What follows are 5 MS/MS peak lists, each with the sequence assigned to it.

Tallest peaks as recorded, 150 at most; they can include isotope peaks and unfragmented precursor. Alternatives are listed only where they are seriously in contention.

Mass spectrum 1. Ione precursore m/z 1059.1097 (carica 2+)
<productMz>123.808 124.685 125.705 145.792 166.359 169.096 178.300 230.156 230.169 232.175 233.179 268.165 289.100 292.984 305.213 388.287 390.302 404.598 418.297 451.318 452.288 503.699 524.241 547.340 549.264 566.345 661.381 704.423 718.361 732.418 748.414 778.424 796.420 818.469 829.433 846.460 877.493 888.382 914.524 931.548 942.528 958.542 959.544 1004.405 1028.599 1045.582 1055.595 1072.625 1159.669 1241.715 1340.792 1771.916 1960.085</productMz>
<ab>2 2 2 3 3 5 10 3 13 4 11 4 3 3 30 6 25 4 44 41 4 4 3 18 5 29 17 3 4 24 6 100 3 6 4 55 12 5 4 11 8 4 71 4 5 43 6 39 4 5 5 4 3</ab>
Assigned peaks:
- 169.096: internal PA
- 268.165: internal PAV
- 305.213: tag ion
- 390.302: a1+
- 418.297: b1+
- 451.318: y1+
- 547.340: b2+
- 566.345: y2+
- 661.381: b3+
- 704.423: a4+
- 732.418: b4+
- 778.424: y4+
- 818.469: a5+
- 829.433: b5-NH3+
- 846.460: b5+
- 877.493: y5+
- 931.548: a6+
- 959.544: b6+
- 1045.582: y7+
- 1055.595: b7-NH3+
- 1072.625: b7+
Rank 1: [TMTpro]-IENANLIPAVPDDK[TMTpro], probability 0.99

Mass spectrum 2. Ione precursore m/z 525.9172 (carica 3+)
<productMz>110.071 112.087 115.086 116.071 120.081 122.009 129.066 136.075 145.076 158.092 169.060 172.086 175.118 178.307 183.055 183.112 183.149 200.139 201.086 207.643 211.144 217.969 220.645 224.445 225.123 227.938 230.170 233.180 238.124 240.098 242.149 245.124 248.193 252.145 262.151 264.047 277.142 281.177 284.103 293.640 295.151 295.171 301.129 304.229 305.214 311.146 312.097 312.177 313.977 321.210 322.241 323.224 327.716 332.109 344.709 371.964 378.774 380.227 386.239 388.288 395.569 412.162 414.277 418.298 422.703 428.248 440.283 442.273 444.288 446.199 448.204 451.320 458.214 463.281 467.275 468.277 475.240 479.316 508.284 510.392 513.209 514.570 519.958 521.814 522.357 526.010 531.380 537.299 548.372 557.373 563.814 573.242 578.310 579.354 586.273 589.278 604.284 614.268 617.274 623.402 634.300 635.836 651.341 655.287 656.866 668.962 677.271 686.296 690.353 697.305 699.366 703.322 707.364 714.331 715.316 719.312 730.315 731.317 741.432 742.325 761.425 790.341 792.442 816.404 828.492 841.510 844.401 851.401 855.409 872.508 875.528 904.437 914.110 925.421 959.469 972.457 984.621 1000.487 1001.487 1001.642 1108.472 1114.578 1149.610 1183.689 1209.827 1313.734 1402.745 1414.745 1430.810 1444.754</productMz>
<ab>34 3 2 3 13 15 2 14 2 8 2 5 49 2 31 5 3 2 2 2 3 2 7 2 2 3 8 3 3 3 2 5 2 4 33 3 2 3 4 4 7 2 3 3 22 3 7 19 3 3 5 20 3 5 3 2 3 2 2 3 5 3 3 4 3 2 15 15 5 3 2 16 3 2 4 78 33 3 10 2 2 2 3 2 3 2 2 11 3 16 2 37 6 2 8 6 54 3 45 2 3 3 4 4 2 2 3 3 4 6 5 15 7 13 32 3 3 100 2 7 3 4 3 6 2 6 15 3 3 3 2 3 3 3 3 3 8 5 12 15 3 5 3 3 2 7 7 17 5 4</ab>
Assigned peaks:
- 110.071: imm(H)
- 112.087: imm(R-NH3)
- 136.075: imm(Y)
- 158.092: y1-NH3+
- 175.118: y1+
- 238.124: y3++
- 242.149: internal LQ
- 264.047: internal C[+45.9877]N
- 293.640: y4-H2O++
- 295.151: y2-NH3+
- 301.129: internal YH
- 305.214: tag ion
- 312.177: y2+
- 440.283: a1+
- 458.214: y3-NH3+
- 468.277: b1+
- 475.240: y3+
- 586.273: y4-H2O+
- 589.278: a2+
- 604.284: y4+
- 617.274: b2+
- 703.322: a3+
- 714.331: y5-H2O+
- 715.316: y5-NH3+
- 731.317: b3+
- 816.404: a4+
- 844.401: b4+
- 959.469: y7+
- 972.457: b5+
- 1108.472: y8+
Rank 1: [+304.2071]-YC[+45.9877]NLQEYHR, probability 0.90

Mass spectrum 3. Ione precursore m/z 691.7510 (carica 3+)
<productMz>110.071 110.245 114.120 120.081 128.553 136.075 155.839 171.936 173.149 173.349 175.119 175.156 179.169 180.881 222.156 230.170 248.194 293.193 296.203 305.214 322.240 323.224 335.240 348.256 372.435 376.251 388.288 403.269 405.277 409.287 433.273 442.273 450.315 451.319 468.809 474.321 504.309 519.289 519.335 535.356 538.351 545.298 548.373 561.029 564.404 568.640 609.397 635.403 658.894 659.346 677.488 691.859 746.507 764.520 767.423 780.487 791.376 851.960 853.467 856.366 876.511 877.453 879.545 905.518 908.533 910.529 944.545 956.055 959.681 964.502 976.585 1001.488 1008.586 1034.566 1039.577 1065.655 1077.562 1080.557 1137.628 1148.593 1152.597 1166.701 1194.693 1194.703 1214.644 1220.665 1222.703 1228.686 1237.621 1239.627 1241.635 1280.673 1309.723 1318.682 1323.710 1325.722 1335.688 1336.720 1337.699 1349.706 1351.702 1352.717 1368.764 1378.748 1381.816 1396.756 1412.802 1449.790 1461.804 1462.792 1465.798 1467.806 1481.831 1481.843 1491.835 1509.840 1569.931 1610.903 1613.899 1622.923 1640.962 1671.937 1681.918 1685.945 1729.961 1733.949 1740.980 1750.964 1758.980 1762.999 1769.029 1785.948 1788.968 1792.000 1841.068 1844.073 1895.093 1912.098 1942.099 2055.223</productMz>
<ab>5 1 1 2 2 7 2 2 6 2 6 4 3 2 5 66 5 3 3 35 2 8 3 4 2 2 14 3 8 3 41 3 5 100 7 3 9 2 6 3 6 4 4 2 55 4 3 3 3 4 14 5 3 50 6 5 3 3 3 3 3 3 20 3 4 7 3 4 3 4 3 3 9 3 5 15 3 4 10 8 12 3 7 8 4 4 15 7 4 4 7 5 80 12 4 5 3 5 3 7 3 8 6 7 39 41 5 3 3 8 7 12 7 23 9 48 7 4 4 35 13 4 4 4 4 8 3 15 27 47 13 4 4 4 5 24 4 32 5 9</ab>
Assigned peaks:
- 305.214: tag ion
- 405.277: a1+
- 433.273: b1+
- 451.319: y1+
- 468.809: b3++
- 504.309: b2+
- 564.404: y2+
- 677.488: y3+
- 746.507: y4-H2O+
- 764.520: y4+
- 879.545: y5+
- 1008.586: y6+
- 1065.655: b4+
- 1137.628: y7+
- 1166.701: a5+
- 1194.693: b5+
- 1309.723: b6+
- 1368.764: a7+
- 1378.748: b7-H2O+
- 1396.756: b7+
- 1481.843: a8+
- 1491.835: b8-H2O+
- 1509.840: b8+
- 1569.931: y8+
- 1622.923: b9+
- 1640.962: y9+
Rank 1: [TMTpro]-QAK[TMTpro]EEDSIIK[TMTpro], probability 0.99

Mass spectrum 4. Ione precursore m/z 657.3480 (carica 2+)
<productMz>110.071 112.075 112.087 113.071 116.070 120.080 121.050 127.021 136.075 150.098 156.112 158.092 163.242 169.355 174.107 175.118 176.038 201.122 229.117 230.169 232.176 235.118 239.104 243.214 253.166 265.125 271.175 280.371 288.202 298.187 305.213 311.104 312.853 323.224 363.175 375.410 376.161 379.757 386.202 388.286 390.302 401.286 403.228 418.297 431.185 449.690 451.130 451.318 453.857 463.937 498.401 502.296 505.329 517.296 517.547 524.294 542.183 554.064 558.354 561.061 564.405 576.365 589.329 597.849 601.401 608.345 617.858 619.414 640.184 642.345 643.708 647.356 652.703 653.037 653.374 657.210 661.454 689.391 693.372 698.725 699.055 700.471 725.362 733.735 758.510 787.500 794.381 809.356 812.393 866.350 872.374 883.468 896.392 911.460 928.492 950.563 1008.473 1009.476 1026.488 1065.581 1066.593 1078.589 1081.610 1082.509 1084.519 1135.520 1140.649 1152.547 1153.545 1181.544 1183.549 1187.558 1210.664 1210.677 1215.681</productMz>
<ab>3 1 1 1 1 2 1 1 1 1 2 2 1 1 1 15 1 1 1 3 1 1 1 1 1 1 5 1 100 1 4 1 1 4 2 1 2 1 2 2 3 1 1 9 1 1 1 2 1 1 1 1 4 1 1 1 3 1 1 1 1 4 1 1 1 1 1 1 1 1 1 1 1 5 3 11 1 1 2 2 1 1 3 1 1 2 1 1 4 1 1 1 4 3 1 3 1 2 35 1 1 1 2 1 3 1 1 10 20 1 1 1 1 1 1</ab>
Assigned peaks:
- 112.087: imm(R-NH3)
- 158.092: y1-NH3+
- 175.118: y1+
- 201.122: internal DI-CO
- 229.117: internal DI
- 271.175: y2-NH3+
- 288.202: y2+
- 305.213: tag ion
- 386.202: y3-NH3+
- 390.302: a1+
- 403.228: y3+
- 418.297: b1+
- 451.130: internal C[+45.9877]SVD
- 502.296: y4+
- 505.329: b2+
- 558.354: b3-H2O+
- 576.365: b3+
- 589.329: y5+
- 725.362: b4+
- 794.381: b5-H2O+
- 809.356: y7+
- 812.393: b5+
- 883.468: a6+
- 896.392: y8+
- 911.460: b6+
- 1008.473: b7-H2O+
- 1026.488: b7+
Rank 1: [+304.2071]-LSAC[+45.9877]SVDIR, probability 0.90

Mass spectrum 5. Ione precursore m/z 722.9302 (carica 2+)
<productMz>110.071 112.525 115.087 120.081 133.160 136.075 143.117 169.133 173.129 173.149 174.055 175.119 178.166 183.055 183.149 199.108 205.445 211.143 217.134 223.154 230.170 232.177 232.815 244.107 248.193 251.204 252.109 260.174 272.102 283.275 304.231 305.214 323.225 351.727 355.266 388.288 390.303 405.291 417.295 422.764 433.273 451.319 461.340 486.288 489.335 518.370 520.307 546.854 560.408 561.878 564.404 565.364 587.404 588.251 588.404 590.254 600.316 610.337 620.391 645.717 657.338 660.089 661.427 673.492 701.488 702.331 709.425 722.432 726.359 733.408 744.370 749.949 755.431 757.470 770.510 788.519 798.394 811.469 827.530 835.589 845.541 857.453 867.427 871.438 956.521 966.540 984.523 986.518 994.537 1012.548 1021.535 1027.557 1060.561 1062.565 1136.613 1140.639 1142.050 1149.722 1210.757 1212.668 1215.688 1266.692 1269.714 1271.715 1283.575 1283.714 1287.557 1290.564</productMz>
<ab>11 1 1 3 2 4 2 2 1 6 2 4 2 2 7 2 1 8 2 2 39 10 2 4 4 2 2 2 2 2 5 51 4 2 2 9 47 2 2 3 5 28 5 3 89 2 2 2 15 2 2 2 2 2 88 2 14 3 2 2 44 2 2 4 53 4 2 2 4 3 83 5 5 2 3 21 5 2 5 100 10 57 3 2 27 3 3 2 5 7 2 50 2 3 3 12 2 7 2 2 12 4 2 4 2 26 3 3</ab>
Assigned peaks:
- 305.214: tag ion
- 390.303: a1+
- 451.319: y1+
- 461.340: a2+
- 489.335: b2+
- 560.408: a3+
- 588.404: b3+
- 600.316: y2+
- 657.338: y3+
- 673.492: a4+
- 701.488: b4+
- 726.359: y4-H2O+
- 744.370: y4+
- 770.510: b5-H2O+
- 788.519: b5+
- 827.530: b6-H2O+
- 845.541: b6+
- 857.453: y5+
- 956.521: y6+
- 966.540: a7+
- 994.537: b7+
- 1027.557: y7+
Rank 1: [+304.2071]-IAVISGC[+45.9877]K[+304.2071], probability 0.90

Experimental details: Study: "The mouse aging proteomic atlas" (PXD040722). Species: Mus musculus. Protease for the digest: trypsin. The mass spectrometer was Orbitrap Fusion Lumos.